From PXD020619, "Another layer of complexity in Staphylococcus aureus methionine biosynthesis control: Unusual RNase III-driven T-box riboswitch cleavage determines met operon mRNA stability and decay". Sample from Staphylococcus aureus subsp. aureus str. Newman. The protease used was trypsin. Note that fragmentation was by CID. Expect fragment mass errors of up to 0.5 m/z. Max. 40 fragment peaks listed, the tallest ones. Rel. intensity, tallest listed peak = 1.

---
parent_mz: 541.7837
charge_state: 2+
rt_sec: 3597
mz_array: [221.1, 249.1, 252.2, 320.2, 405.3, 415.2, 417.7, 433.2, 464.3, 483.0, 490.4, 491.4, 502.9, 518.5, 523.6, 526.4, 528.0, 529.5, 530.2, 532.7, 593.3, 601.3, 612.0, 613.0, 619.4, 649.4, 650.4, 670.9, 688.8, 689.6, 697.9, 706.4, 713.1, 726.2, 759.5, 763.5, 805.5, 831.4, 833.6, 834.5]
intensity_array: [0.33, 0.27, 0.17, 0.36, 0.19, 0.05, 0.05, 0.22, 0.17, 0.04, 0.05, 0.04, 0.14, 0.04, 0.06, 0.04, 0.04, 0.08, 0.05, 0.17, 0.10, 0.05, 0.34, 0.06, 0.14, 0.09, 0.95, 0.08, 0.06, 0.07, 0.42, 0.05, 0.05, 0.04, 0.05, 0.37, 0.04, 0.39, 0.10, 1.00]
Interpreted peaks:
- 252.2: y2 +PK(+8.01)
- 464.3: y4 +PD
- 593.3: y5 +E
- 650.4: y6 +G
- 763.5: y7 +I
- 834.5: y8 +A
- 249.1: b2 +TF
- 320.2: b3 +A
- 433.2: b4 +I
- 490.4: b5 +G
- 619.4: b6 +E
- 831.4: b8 +PD
- 415.2: b4-H2O
- 601.3: b6-H2O
- 221.1: a2
- 405.3: a4
- 532.7: p-H2O++
Putative IDs:
1) TFAIGEPDPK(+8.01), 99%
Modified residues: a heavy SILAC label on K10
Precursor mass error: -0.6 ppm
Explained intensity: 71%
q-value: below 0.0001